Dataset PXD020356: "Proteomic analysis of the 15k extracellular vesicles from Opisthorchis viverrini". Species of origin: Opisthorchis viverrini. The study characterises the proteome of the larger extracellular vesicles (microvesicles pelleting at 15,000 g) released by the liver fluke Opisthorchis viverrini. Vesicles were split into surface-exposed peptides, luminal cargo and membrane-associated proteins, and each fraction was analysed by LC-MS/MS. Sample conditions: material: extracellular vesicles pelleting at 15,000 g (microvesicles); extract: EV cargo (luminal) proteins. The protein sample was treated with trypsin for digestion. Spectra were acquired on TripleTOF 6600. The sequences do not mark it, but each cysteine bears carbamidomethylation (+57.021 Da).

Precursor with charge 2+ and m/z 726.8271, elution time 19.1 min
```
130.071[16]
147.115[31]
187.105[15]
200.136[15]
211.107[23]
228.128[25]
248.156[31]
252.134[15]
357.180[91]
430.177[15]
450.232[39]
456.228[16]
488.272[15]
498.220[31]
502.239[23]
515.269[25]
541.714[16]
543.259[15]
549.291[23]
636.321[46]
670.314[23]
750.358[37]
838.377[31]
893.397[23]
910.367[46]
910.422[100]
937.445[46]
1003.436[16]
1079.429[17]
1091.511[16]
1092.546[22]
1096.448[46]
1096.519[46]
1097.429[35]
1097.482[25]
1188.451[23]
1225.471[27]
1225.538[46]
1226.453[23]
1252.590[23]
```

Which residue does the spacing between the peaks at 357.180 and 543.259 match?
Delta = 186.079; match: tryptophan (W) (residue mass 186.079).

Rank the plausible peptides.
LNEWCNSVSDTK (99%)

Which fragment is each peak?
147.115 → y1
200.136 → a2
211.107 → b2-NH3
248.156 → y2
357.180 → b3
430.177 → int(NEW)
543.259 → b4
549.291 → y5
636.321 → y6
750.358 → y7
1003.436 → b8
1188.451 → b10-NH3
1225.538 → y10